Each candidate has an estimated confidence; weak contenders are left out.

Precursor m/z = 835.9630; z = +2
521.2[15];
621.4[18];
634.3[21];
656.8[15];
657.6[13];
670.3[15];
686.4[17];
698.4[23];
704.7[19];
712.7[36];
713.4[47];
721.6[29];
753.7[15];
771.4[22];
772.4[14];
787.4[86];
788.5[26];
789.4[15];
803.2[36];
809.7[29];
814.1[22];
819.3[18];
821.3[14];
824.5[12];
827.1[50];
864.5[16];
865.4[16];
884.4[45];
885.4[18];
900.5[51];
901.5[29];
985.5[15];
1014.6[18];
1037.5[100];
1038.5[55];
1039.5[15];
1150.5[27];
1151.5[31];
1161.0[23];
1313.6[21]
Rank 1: TQQYLHITAQGLAVK
Chance of being right: 99%
Modifications: none; Formula: C75H123N21O22; Theoretical neutral mass: 1669.9152 Da; Intensity explained: 63%; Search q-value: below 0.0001; Source protein: Carboxylic ester hydrolase (BEMITA_LOCUS12738, A0A9P0ALL6); Measured neutral mass: 1669.911 Da
Assignments: 686.4 y7, 787.4 y8, 900.5 y9, 1037.5 y10, 1150.5 y11, 1313.6 y12, 721.6 y13^2, 521.2 b4, 634.3 b5, 771.4 b6, 884.4 b7, 985.5 b8, 621.4 b11^2, 713.4 b13^2, 827.1 p-H2O^2, 788.5 y8 13C, 885.4 b7 13C, 901.5 y9 13C, 1038.5 y10 13C

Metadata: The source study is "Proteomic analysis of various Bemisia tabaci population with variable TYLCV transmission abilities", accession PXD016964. Source species: Bemisia tabaci. Experimental condition: material: whole adult insects; medium: cotton seedlings. The peptides come from proteins digested with trypsin. These spectra were measured on LTQ Orbitrap Velos. MS2 resolution: low (0.5 m/z tolerance).